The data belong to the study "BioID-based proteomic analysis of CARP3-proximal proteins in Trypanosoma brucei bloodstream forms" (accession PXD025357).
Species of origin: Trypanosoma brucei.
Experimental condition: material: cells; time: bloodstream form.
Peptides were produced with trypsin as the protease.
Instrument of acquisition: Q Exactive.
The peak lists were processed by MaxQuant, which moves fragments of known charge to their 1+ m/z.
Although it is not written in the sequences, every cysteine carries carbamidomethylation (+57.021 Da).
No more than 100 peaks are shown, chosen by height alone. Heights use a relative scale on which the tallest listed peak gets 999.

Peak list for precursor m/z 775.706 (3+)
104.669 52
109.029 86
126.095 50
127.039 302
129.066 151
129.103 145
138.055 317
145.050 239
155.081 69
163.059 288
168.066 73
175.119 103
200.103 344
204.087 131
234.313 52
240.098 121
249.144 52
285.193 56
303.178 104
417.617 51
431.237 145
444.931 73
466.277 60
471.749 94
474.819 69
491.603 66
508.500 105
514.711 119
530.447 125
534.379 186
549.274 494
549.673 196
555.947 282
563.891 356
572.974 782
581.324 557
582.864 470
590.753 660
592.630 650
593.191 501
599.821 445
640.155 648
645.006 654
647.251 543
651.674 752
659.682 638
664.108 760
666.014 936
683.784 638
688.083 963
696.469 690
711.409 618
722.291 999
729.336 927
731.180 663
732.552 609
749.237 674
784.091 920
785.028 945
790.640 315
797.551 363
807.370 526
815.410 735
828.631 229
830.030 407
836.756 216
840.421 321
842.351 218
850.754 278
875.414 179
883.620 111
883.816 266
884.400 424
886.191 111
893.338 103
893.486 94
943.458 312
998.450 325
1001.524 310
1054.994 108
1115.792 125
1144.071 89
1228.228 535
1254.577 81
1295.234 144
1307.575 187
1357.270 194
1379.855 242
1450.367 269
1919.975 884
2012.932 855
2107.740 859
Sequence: GAALDADRGGQGGQQQQQQQQR, fairly high, 90%
Mods: none
Elemental formula: C90H149N37O36
Calculated mass: 2324.0966 Da
Matched intensity: 9%
Bond coverage: 8 of 21
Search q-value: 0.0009
Taxon: Trypanosoma brucei
Fragment matches: 175.119 -> y1+, 303.178 -> y2+, 431.237 -> y3+, 815.410 -> y6+, 2012.932 -> y18+, 129.066 -> b2+, 200.103 -> b3+, 1254.577 -> b14+, 998.450 -> y18-NH3++, 1054.994 -> y19-NH3++